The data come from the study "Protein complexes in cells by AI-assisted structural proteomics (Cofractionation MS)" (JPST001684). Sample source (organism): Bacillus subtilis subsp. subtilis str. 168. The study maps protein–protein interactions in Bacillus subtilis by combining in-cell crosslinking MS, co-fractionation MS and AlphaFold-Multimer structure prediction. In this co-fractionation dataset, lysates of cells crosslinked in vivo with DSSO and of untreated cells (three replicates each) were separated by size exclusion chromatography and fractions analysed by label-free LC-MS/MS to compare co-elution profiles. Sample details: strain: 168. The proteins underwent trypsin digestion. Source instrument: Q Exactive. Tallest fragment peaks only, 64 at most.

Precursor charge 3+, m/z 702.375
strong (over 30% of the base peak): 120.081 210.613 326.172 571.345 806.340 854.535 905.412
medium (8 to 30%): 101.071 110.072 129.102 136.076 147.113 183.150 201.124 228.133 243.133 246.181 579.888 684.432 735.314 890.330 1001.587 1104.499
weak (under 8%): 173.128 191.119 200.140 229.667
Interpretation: AYFHTDAVQAFGLLPIDVK
Confidence: secure, 99%
Theoretical neutral mass: 2104.0993 Da
Protein match: Putative cysteine desulfurase IscS 1 (iscS1, O34599)
Position in protein: 171-189
Protein's organism: Bacillus subtilis
Peaks accounted for: 120.081 immonium F; 571.345 y5; 854.535 y8; 326.172 int. PID; 806.340 b7; 905.412 b8; 101.071 immonium Q; 1104.499 b10; 1001.587 y9; 735.314 b6; 110.072 immonium H; 147.113 y1; 228.133 int. VQ; 684.432 y6; 136.076 immonium Y; 246.181 y2; 129.102 y1-18; 200.140 int. VQ-28